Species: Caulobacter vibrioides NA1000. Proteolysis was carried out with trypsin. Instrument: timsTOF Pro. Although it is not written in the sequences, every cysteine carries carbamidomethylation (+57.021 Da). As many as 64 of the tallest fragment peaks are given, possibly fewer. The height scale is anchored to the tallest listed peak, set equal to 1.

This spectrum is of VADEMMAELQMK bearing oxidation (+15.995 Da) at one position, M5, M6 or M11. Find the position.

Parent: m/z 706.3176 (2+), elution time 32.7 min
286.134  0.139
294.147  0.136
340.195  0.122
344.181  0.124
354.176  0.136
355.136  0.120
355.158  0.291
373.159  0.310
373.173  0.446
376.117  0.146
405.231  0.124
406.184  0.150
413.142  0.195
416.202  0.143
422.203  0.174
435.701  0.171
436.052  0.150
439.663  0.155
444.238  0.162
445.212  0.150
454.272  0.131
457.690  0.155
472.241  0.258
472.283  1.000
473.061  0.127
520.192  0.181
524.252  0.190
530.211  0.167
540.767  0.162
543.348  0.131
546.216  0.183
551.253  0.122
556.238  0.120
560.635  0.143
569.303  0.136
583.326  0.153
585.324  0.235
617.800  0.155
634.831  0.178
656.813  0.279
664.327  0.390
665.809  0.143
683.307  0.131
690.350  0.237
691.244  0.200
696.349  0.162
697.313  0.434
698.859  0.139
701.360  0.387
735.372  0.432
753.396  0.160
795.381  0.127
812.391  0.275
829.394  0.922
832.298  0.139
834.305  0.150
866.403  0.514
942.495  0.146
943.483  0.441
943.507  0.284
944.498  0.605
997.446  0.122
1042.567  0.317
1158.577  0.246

Site: M11. Peptide: VADEMMAELQM[+15.9949]K. It is M11, and not M6, that fits y3 at 422.203, y5 at 664.327 and y6 at 735.372. y5 at 664.327, y6 at 735.372 and y7 at 866.403 can be matched with the modification on M11, but not with it on M5.

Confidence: 99%
Peaks accounted for:
294.147	y2
422.203	y3
664.327	y5
735.372	y6
866.403	y7
997.446	y8
286.134	b3
546.216	b5
697.313	precursor-H2O²⁺